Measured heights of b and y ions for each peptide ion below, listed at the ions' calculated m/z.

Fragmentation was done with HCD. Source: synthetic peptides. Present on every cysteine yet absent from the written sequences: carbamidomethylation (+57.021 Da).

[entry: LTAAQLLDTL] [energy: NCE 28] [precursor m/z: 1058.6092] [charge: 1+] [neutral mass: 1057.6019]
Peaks
#1 215.139;5 [b2]
#2 233.150;3 [y2]
#3 286.176;7 [b3]
#4 348.177;3 [y3]
#5 357.213;21 [b4]
#6 461.261;3 [y4]
#7 485.272;72 [b5]
#8 574.345;10 [y5]
#9 598.356;100 [b6]
#10 702.403;10 [y6]
#11 711.440;36 [b7]
#12 773.440;3 [y7]
#13 826.467;28 [b8]
#14 844.477;2 [y8]
#15 927.515;17 [b9]
#16 945.525;1 [y9]

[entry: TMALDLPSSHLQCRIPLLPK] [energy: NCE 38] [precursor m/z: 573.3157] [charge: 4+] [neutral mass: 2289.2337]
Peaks
#1 147.113;15 [y1]
#2 233.095;43 [b2]
#3 244.166;100 [y2]
#4 304.133;15 [b3]
#5 357.250;11 [y3]
#6 458.939;1 [y11³⁺]
#7 470.334;1 [y4]
#8 487.950;1 [y12³⁺]
#9 516.961;1 [y13³⁺]
#10 532.244;3 [b5]
#11 549.312;22 [y14³⁺]
#12 562.834;1 [y9²⁺]
#13 567.386;7 [y5]
#14 587.006;2 [y15³⁺]
#15 645.338;33 [b17³⁺]
#16 687.906;15 [y11²⁺]
#17 731.422;6 [y12²⁺]
#18 774.938;10 [y13²⁺]
#19 823.464;42 [y14²⁺]
#20 880.006;6 [y15²⁺]
#21 937.519;8 [y16²⁺]
#22 996.602;4 [y8]
#23 1124.661;5 [y9]
#24 1237.745;4 [y10]

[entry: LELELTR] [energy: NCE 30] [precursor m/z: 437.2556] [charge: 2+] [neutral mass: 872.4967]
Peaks
#1 175.119;7 [y1]
#2 243.134;44 [b2]
#3 276.167;6 [y2]
#4 316.192;2 [y5²⁺]
#5 356.218;3 [b3]
#6 389.251;17 [y3]
#7 485.261;1 [b4]
#8 518.293;30 [y4]
#9 631.377;100 [y5]
#10 760.420;30 [y6]

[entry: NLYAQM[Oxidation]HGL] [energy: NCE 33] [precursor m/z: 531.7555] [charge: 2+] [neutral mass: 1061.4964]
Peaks
#1 132.102;2 [y1]
#2 189.123;2 [y2]
#3 228.134;54 [b2]
#4 326.182;53 [y3]
#5 336.660;2 [y6²⁺]
#6 391.198;29 [b3]
#7 418.192;9 [y7²⁺]
#8 462.235;1 [b4]
#9 473.218;23 [y4]
#10 474.734;2 [y8²⁺]
#11 590.293;3 [b5]
#12 601.276;16 [y5]
#13 672.313;82 [y6]
#14 835.377;100 [y7]
#15 948.461;2 [y8]

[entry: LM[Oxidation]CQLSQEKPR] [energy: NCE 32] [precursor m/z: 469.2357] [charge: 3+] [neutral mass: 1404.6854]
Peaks
#1 175.119;52 [y1]
#2 261.127;66 [b2]
#3 272.172;82 [y2]
#4 372.704;31 [y6²⁺]
#5 400.267;31 [y3]
#6 529.309;56 [y4]
#7 573.290;100 [y9²⁺]
#8 646.808;40 [y10²⁺]
#9 657.368;39 [y5]
#10 744.400;67 [y6]
#11 857.484;42 [y7]

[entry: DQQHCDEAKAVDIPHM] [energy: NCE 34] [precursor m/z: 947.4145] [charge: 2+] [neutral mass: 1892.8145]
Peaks
#1 244.093;11 [b2]
#2 287.117;51 [y2]
#3 372.151;7 [b3]
#4 384.170;100 [y3]
#5 497.254;11 [y4]
#6 509.210;13 [b4]
#7 592.243;5 [b10²⁺]
#8 612.281;6 [y5]
#9 641.778;3 [b11²⁺]
#10 669.241;7 [b5]
#11 699.291;5 [b12²⁺]
#12 711.349;4 [y6]
#13 761.842;7 [y13²⁺]
#14 784.268;10 [b6]
#15 872.889;4 [b15²⁺]
#16 910.482;3 [y8]
#17 913.310;12 [b7]
#18 981.519;2 [y9]
#19 984.348;13 [b8]
#20 1110.561;2 [y10]
#21 1112.443;7 [b9]
#22 1183.480;2 [b10]
#23 1225.588;2 [y11]
#24 1282.548;4 [b11]
#25 1385.619;2 [y12]
#26 1397.575;10 [b12]
#27 1510.659;3 [b13]

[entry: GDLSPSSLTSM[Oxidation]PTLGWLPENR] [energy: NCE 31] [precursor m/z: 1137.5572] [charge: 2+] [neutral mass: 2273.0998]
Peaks
#1 175.119;8 [y1]
#2 286.140;8 [b3]
#3 289.162;16 [y2]
#4 373.172;8 [b4]
#5 418.204;3 [y3]
#6 515.257;100 [y4]
#7 557.257;2 [b6]
#8 628.341;27 [y5]
#9 644.289;3 [b7]
#10 757.373;5 [b8]
#11 814.421;7 [y6]
#12 858.420;2 [b9]
#13 871.442;33 [y7]
#14 945.452;2 [b10]
#15 951.475;7 [y17²⁺]
#16 984.526;10 [y8]
#17 1085.574;4 [y9]
#18 1092.488;3 [b11]
#19 1182.627;73 [y10]
#20 1329.662;10 [y11]
#21 1416.694;10 [y12]
#22 1517.742;12 [y13]
#23 1901.943;2 [y17]

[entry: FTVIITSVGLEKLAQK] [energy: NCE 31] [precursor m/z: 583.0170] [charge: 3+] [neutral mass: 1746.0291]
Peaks
#1 147.113;18 [y1]
#2 230.150;1 [y4²⁺]
#3 249.123;53 [b2]
#4 275.171;6 [y2]
#5 346.208;9 [y3]
#6 348.192;14 [b3]
#7 415.261;4 [y7²⁺]
#8 443.771;8 [y8²⁺]
#9 459.293;6 [y4]
#10 461.276;8 [b4]
#11 493.306;9 [y9²⁺]
#12 536.822;24 [y10²⁺]
#13 587.346;71 [y11²⁺]
#14 643.888;100 [y12²⁺]
#15 644.879;16 [b12²⁺]
#16 700.430;81 [y13²⁺]
#17 716.430;13 [y6]
#18 749.964;81 [y14²⁺]
#19 800.488;24 [y15²⁺]
#20 829.514;7 [y7]
#21 886.536;42 [y8]
#22 985.604;10 [y9]
#23 1072.636;17 [y10]
#24 1173.684;23 [y11]
#25 1286.768;6 [y12]

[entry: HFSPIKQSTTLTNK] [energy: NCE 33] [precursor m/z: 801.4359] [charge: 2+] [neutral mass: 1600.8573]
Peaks
#1 147.113;8 [y1]
#2 261.156;21 [y2]
#3 285.135;100 [b2]
#4 362.203;22 [y3]
#5 372.167;28 [b3]
#6 475.287;6 [y4]
#7 510.788;2 [y9²⁺]
#8 564.296;2 [b10²⁺]
#9 576.335;6 [y5]
#10 582.303;11 [b5]
#11 615.856;10 [y11²⁺]
#12 620.838;2 [b11²⁺]
#13 659.372;17 [y12²⁺]
#14 671.362;2 [b12²⁺]
#15 677.383;4 [y6]
#16 710.398;5 [b6]
#17 728.383;6 [b13²⁺]
#18 732.906;14 [y13²⁺]
#19 764.415;11 [y7]
#20 838.457;3 [b7]
#21 892.473;9 [y8]
#22 925.489;2 [b8]
#23 1020.568;12 [y9]
#24 1026.537;2 [b9]
#25 1127.584;3 [b10]
#26 1133.652;4 [y10]
#27 1230.705;33 [y11]
#28 1240.668;9 [b11]
#29 1317.737;42 [y12]
#30 1341.716;5 [b12]
#31 1455.759;2 [b13]
#32 1464.806;8 [y13]

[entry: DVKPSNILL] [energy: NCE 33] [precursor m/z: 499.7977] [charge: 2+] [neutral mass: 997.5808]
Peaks
#1 132.102;72 [y1]
#2 215.103;15 [b2]
#3 245.186;54 [y2]
#4 321.166;5 [b6²⁺]
#5 343.198;5 [b3]
#6 358.270;6 [y3]
#7 377.708;5 [b7²⁺]
#8 641.325;100 [b6]
#9 656.398;3 [y6]
#10 754.409;94 [b7]
#11 784.493;9 [y7]
#12 867.493;9 [b8]

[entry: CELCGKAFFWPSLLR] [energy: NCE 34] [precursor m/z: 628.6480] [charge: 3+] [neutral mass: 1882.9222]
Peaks
#1 175.119;24 [y1]
#2 290.081;22 [b2]
#3 293.190;19 [y5²⁺]
#4 403.165;8 [b3]
#5 488.319;15 [y4]
#6 585.372;100 [y5]
#7 741.390;4 [y12²⁺]
#8 771.451;26 [y6]
#9 797.932;6 [y13²⁺]
#10 918.520;13 [y7]
#11 966.417;4 [b8]
#12 1065.588;7 [y8]
#13 1136.625;7 [y9]
#14 1321.742;4 [y11]

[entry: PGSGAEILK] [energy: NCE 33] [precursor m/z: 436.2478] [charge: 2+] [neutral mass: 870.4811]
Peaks
#1 147.113;62 [y1]
#2 155.081;47 [b2]
#3 242.114;9 [b3]
#4 260.197;33 [y2]
#5 370.172;9 [b5]
#6 373.281;14 [y3]
#7 499.215;37 [b6]
#8 573.361;44 [y5]
#9 612.299;21 [b7]
#10 630.382;12 [y6]
#11 717.414;30 [y7]
#12 774.436;100 [y8]

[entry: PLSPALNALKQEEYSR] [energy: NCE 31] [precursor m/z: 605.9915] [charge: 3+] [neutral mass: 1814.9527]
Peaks
#1 175.119;11 [y1]
#2 211.144;64 [b2]
#3 262.151;5 [y2]
#4 298.176;37 [b3]
#5 406.183;1 [y6²⁺]
#6 425.214;12 [y3]
#7 466.266;5 [b5]
#8 470.230;6 [y7²⁺]
#9 526.772;3 [y8²⁺]
#10 554.257;13 [y4]
#11 562.291;6 [y9²⁺]
#12 579.350;4 [b6]
#13 619.312;13 [y10²⁺]
#14 675.854;20 [y11²⁺]
#15 683.299;18 [y5]
#16 693.393;4 [b7]
#17 711.373;13 [y12²⁺]
#18 759.899;90 [y13²⁺]
#19 764.430;5 [b8]
#20 777.912;2 [b14²⁺]
#21 803.415;100 [y14²⁺]
#22 811.358;39 [y6]
#23 821.428;13 [b15²⁺]
#24 859.957;19 [y15²⁺]
#25 877.514;1 [b9]
#26 939.453;31 [y7]
#27 1052.537;17 [y8]
#28 1123.574;10 [y9]
#29 1237.617;16 [y10]
#30 1350.701;4 [y11]
#31 1421.738;3 [y12]